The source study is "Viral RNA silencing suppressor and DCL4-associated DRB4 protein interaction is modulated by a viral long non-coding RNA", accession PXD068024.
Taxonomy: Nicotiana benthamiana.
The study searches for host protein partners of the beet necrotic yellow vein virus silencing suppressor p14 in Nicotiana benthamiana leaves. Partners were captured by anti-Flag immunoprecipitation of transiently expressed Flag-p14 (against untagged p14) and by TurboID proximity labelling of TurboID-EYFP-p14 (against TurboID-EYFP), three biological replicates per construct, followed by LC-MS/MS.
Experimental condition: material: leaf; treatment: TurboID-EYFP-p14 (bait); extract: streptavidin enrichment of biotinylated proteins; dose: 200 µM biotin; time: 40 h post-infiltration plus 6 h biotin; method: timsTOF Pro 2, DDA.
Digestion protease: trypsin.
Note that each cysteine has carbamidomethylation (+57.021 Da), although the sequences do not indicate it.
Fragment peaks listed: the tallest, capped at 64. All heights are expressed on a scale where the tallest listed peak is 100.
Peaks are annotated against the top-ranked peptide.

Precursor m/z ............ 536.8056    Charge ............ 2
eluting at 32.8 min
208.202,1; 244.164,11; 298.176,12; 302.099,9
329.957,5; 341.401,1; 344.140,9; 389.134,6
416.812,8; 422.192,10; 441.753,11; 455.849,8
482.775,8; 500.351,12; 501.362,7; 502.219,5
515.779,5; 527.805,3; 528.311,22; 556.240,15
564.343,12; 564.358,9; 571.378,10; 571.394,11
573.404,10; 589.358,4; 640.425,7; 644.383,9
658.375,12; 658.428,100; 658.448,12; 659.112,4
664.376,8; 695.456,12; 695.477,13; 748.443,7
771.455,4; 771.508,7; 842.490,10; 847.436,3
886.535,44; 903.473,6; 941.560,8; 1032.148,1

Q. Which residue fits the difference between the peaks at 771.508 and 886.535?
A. They sit 115.027 apart, and that matches aspartate (D) (residue mass 115.027).

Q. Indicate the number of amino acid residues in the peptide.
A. 10 residues.

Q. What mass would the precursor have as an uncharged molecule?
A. With 1.00728 as the proton mass, (m/z − 1.00728) × 2 = 1071.597 Da.

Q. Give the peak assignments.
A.
500.35 y4
571.39 y5 +A
658.43 y6 +S
771.51 y7 +I
886.54 y8 +D
302.10 b3 +DAD
502.22 b5 +IS
640.43 y6-18
527.81 prec-18^2

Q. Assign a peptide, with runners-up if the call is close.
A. DADISALVLR (prob. 0.99)

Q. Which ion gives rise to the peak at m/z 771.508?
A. It is y7 at m/z 771.508: the last 7 residues (ISALVLR), charge 1+.

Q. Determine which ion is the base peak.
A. Ion: y6. m/z: 658.428. Corresponds to the last 6 residues (SALVLR), charge 1+.